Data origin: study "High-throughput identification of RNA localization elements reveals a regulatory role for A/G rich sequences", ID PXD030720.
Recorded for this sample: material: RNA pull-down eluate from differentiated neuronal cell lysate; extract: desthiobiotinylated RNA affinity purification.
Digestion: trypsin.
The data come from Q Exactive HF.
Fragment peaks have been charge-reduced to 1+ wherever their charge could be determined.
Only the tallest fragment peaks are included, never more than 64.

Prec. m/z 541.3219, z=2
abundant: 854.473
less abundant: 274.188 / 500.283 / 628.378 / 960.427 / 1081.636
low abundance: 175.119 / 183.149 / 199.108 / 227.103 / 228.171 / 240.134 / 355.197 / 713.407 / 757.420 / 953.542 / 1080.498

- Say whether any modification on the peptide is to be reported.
  None to report.

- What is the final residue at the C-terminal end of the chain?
  Arginine (R)

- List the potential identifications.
  KVPEKPEVR (prob. 0.99)

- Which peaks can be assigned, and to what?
  854.473 is y7; 1081.636 is precursor; 500.283 is y4; 628.378 is y5; 274.188 is y2; 953.542 is y8; 228.171 is b2; 227.103 is int. PE; 757.420 is y6; 199.108 is int. PE-CO; 175.119 is y1; 355.197 is int. PEK

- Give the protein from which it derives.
  Spliceosome associated factor 3, U4/U6 recycling protein (Sart3, Q9JLI8), residues 882 to 890.

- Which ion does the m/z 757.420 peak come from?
  That peak, m/z 757.420, is y6: the last 6 residues (EKPEVR), charge 1+.